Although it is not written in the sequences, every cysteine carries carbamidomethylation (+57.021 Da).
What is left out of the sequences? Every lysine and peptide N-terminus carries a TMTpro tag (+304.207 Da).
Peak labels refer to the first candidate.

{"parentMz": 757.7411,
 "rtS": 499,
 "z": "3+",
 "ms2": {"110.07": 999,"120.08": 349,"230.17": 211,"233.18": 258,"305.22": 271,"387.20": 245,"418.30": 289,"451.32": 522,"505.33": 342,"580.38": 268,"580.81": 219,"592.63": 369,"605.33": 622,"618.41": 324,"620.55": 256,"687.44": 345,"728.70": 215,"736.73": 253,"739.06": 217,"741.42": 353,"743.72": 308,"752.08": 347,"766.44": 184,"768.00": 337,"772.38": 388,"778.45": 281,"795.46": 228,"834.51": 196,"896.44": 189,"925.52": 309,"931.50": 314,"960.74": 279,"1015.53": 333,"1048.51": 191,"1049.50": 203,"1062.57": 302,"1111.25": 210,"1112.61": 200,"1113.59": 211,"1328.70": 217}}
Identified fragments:
mz,ion
110.07,immonium H
605.33,y8++
451.32,y1
120.08,immonium F
752.08,p-NH3+++
505.33,b2
1015.53,y6
618.41,b3
925.52,b5
1062.57,b6
418.30,b1
778.45,b4
305.22,whole tag
795.46,y4
1328.70,y9-H2O
1112.61,y7
Plausible peptides:
1) LSLCFHPPGYSEQK, very strong
Mods: only the fixed ones; Formula: C91[13C]14H161N21[15N]4O28S; Theoretical neutral mass: 2270.2015 Da; Mass error: +0.0 ppm; Bonds covered: 10 of 13; Protein: Guanine nucleotide-binding protein-like 1 (GNL1, P36915); Location: 514-527; Neutral mass: 2270.201 Da; Residues whose order the peaks leave open: G9-Y10, S11-Q13

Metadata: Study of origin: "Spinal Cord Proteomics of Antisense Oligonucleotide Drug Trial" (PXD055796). Taxon: Homo sapiens. The sample: run type: fraction series; material: spinal cord tissue; extract: high-pH reversed-phase peptide fraction; fraction: 23. The proteins had been digested by trypsin. MS instrument: Orbitrap Astral | fragmentation: HCD.